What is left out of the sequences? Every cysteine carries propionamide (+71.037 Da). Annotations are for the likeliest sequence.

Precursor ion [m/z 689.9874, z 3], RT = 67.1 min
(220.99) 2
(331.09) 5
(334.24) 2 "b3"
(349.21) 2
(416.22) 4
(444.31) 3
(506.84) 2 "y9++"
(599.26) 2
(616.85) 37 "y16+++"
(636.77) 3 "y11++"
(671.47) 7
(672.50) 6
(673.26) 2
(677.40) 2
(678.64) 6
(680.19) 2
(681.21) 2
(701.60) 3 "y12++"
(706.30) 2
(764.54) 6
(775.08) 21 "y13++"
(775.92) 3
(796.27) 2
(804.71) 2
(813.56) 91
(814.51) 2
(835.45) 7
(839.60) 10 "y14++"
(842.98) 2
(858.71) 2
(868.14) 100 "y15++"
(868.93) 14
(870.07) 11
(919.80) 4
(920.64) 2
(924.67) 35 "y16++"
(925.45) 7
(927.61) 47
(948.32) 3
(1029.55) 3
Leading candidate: GYIGEFEFIDDGKSGMFR
Confidence: probable, 90%
Monoisotopic mass: 2066.9408 Da; Intensity explained: 46%; Bond coverage: 7 of 17; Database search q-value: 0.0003; Observed mass: 2066.940 Da; Stretches of unproven order: G1-Y2, F8-I9, D10-R18

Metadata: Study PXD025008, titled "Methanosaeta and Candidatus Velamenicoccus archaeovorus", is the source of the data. Differential ultracentrifugation (10 000 S and 100 S), protein extraction, SDS-PAGE with 10 slices per lane, in-gel trypsin digestion, C18 ZipTip cleanup, Easy-nLC II nano-HPLC with LTQ Orbitrap Velos MS/MS. Experimental condition: run type: fraction series; organism: Methanosaeta and Candidatus Velamenicoccus archaeovorus (enrichment culture); material: cells; medium: methanogenic medium with limonene as carbon source; fraction: gel slice 10. Peptides were generated by digestion with trypsin. The fragmentation method was CID, and the measurements were made on LTQ Orbitrap Velos. Fragment tolerance: 0.5 m/z.